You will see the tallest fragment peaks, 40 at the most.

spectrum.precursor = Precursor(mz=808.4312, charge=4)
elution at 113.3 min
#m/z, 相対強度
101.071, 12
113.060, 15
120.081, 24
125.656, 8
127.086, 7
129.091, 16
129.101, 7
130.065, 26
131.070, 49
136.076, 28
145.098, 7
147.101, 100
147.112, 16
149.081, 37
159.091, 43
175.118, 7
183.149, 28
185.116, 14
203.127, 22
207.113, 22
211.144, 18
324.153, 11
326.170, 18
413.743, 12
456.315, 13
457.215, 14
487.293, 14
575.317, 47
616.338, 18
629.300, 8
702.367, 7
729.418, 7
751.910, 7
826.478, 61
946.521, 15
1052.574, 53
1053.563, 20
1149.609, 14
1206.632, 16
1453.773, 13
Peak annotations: 826.48 y8+, 1052.57 y10+, 575.32 y11++, 159.09 Imm-W, 120.08 Imm-F, 616.34 y6+, 1206.63 y12+, 487.29 y5+, 1149.61 y11+, 457.22 internal-GWNV, 413.74 y8++, 324.15 internal-PPE, 629.30 b6+, 175.12 y1+, 729.42 y7+, 145.10 a2+
Best hit: TAGWNVPIGTLRPFLNWTGPPEPIEAAVAR
Estimated probability: 90%
Cleavages seen: 9 of 29
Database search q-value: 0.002
Protein match: Lactotransferrin (LTF, P02788)
Residues: 141-170
Organism: Homo sapiens

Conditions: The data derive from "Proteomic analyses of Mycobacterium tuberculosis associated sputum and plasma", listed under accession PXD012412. The study's record names Mycobacterium tuberculosis and Homo sapiens. Sample details: extract: FASP tryptic digest. Peptides were produced with trypsin as the protease. Recorded with HCD fragmentation (instrument: Q Exactive).